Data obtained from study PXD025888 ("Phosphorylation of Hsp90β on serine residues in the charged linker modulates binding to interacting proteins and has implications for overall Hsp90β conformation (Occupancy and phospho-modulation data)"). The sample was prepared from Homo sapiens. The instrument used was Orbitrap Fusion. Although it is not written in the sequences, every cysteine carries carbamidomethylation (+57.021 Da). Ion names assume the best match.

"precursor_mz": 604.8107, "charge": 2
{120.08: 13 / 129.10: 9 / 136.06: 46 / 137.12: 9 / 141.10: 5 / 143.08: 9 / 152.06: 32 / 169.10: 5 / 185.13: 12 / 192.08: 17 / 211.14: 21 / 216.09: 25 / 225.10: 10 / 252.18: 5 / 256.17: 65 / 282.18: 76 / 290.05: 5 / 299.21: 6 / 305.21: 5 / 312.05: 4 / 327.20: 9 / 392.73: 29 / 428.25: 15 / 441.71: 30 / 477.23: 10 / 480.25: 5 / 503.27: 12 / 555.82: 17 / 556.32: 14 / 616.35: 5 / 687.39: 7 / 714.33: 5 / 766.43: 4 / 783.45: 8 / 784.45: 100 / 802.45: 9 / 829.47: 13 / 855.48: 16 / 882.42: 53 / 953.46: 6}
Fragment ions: y1 at 185.13, y2 at 282.18, y5 at 714.33, y7 at 882.42, y7++ at 441.71, y8 at 953.46, y8++ at 477.23, b2 at 143.08, b3 at 256.17, b4 at 327.20, y4-H3PO4 at 480.25, y5-H3PO4 at 616.35, y6-H3PO4 at 687.39, y7-H3PO4 at 784.45, y7-H3PO4++ at 392.73, y8-H3PO4 at 855.48, y8-H3PO4++ at 428.25, b9-H3PO4 at 829.47, a4 at 299.21, p-H3PO4++ at 555.82, int(AP-CO) at 141.10, int(AP) at 169.10, int(PAK[Label:13C(6)15N(2)]) at 305.21, p-H3PO4++ isotope at 556.32
Call: AALAPAK[Label:13C(6)15N(2)]ES[Phospho]PR[Label:13C(6)15N(4)]
Estimated probability: 99%
PTMs: a heavy SILAC label on K7, phosphorylation on S9 and a heavy SILAC label on R11 | Calculated mass: 1207.6081 Da | Precursor error: -1.0 ppm | Backbone bonds with an ion: 6 of 10 | Taxon: Homo sapiens | Precursor neutral mass: 1207.607 Da